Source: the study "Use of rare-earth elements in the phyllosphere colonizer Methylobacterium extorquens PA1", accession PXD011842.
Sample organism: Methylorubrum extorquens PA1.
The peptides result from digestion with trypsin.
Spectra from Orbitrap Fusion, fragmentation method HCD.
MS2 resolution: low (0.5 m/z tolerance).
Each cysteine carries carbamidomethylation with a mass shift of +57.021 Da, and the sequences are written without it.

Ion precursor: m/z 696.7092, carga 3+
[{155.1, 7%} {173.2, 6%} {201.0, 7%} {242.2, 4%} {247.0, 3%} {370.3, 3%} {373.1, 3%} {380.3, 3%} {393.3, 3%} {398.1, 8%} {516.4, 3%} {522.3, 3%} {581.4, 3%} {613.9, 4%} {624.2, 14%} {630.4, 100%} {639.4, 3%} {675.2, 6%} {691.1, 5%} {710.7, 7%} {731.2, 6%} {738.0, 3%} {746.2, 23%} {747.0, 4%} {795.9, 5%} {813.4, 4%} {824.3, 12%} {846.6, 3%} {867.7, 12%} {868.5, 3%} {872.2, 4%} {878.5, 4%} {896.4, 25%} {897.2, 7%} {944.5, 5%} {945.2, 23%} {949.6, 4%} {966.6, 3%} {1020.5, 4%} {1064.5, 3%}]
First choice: VTPGSGVAAASSYLRENPLAK
Match probability: 90%
Chemical formula: C91H150N26O30; Monoisotopic mass: 2087.1011 Da; Bond coverage: 7 of 20; Order not shown by the fragments: V1-T2, G6-V7, S11-K21
Fragment annotation: {"173.2": "a(2)", "624.2": "y(19)-H2O 3+", "630.4": "y(19) 3+ or y(11)-H2O 2+", "639.4": "y(11) 2+", "710.7": "y(13) 2+", "746.2": "y(14) 2+", "824.3": "y(16) 2+", "867.7": "y(17) 2+", "896.4": "y(18) 2+", "944.5": "y(19) 2+"}